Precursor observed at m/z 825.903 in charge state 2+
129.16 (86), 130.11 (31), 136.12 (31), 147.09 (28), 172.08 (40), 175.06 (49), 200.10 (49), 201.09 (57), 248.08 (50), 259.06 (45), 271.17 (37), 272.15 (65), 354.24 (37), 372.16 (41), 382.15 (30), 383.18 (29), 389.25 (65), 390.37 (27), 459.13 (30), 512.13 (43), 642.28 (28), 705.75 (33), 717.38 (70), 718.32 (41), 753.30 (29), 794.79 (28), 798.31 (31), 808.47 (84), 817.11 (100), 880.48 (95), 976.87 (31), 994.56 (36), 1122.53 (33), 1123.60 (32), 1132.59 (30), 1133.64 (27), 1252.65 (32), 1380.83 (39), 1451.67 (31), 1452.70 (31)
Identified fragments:
m/z 129.16: y1-H2O
m/z 136.12: imm Y
m/z 147.09: y1
m/z 172.08: a2
m/z 200.10: b2
m/z 271.17: b3
m/z 372.16: a4 or y3-NH3
m/z 382.15: b4-H2O
m/z 389.25: y3
m/z 512.13: b5-NH3
m/z 717.38: y6
m/z 718.32: y6 M+1
m/z 753.30: b7-H2O
m/z 817.11: prec-H2O++
m/z 880.48: y7
m/z 1122.53: y9
m/z 1132.59: b10-NH3
m/z 1133.64: b10-NH3 M+1
m/z 1380.83: y11
m/z 1451.67: y12
m/z 1452.70: y12 M+1
Candidates, best first: {"QAAEEEIYTNLNQK": "confident"}
Mods: none
Formula: C70H111N19O27
Intensity explained: 56%
Backbone bonds with an ion: 7 of 13
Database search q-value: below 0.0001

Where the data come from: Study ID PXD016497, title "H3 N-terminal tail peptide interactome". Material from Xenopus laevis was analysed. The sample: material: egg extract; extract: biotinylated H3.3 N-terminal tail peptide pull-down, streptavidin beads. The proteins had been digested by trypsin. The instrument was Orbitrap Fusion, and the fragmentation method was HCD. Expect fragment mass errors of up to 0.5 m/z.